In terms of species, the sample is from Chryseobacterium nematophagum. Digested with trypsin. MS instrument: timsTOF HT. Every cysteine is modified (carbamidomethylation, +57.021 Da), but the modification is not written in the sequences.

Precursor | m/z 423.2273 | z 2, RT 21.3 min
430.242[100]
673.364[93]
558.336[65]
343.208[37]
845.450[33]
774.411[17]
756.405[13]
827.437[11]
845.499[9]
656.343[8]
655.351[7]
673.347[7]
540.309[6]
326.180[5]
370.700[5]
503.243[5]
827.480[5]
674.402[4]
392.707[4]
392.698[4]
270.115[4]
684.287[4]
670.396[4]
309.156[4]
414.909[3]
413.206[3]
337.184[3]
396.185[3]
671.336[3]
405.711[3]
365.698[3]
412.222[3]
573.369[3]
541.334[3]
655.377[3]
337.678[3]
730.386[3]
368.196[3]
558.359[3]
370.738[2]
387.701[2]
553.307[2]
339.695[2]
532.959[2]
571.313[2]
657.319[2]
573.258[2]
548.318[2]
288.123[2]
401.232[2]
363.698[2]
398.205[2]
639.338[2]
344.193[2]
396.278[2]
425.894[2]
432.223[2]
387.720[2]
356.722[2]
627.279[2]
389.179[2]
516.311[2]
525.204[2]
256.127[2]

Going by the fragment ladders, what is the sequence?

The precursor at m/z 423.2273, charge 2+, has a neutral mass of 844.440 Da.

y ladder (C-terminus first), start = water + proton (19.018):
y? 343.208: +324.190 = a gap, not read here
y? 430.242: +87.034 = S
y? 558.336: +128.094 = K
y? 673.364: +115.028 = D
y? 774.411: +101.047 = T
MH+ exceeds the last y ion by 71.04, corresponding to A

Here is the b series, read from the N-terminus and starting from a proton (1.007):
b? 288.123: +287.116 = a gap that could be T + W
b? 503.243: +215.120 = a gap that could be K + S
b? 671.336: +168.093 = a gap that could be A + P
Difference between MH+ less water and the last b ion: 156.10 = R

The steps fix ATDKS[168.093]R, where a mass stands for residues that they leave open.

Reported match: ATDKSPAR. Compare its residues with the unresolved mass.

PA accounts for the 168.093 gap (calc. 168.090).
Whole peptide: calculated 844.440 Da, measured 844.440.

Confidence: almost certain
Peak assignments: 256.127 = int SPA, 288.123 = b(3), 326.180 = y(3)-NH3, 337.184 = y(6)++, 343.208 = y(3), 398.205 = b(4)-H2O, 430.242 = y(4), 503.243 = b(5), 558.336 = y(5), 655.351 = y(6)-H2O, 656.343 = y(6)-NH3, 671.336 = b(7), 673.364 = y(6), 756.405 = y(7)-H2O, 774.411 = y(7), 845.450 = precursor